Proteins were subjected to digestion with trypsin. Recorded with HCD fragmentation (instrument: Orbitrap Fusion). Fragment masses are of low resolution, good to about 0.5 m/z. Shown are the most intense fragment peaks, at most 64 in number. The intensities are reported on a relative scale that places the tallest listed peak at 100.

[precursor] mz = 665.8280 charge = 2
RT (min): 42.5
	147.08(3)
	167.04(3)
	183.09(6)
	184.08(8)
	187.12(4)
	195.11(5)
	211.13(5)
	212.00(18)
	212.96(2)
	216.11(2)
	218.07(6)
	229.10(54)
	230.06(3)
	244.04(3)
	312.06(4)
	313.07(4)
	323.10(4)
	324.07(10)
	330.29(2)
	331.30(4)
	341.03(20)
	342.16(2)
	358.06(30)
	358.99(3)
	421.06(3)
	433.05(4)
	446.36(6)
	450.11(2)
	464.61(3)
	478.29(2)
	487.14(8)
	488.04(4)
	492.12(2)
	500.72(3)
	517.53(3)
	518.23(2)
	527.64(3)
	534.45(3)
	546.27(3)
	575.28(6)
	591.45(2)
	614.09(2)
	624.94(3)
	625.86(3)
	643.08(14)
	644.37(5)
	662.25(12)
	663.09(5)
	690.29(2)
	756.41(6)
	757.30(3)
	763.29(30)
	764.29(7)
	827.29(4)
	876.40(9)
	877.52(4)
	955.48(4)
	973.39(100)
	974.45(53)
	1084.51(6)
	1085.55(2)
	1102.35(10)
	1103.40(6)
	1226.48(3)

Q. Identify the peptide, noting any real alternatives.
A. NNEPITSEDIAK [confident]

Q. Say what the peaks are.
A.
m/z 973.39: y9
m/z 229.10: b2
m/z 974.45: y9 isotope
m/z 763.29: y7
m/z 358.06: b3
m/z 341.03: b3-NH3
m/z 212.00: b2-NH3
m/z 662.25: y6
m/z 1102.35: y10
m/z 876.40: y8
m/z 764.29: y7 isotope
m/z 756.41: b7
m/z 575.28: y5
m/z 1103.40: y10 isotope
m/z 218.07: y2
m/z 1084.51: y10-H2O
m/z 663.09: y6 isotope
m/z 211.13: b2-H2O
m/z 331.30: y3
m/z 955.48: y9-H2O
m/z 877.52: y8 isotope
m/z 147.08: y1
m/z 358.99: b3 isotope
m/z 757.30: b7 isotope

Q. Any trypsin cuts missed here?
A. No site was missed.

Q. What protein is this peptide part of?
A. HTH domain protein (HMPREF0389_00682, D6GPQ9), residues 21 to 32.

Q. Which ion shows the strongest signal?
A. The ion observed at m/z 973.39 is y9. It represents the last 9 residues (PITSEDIAK), charge 1+.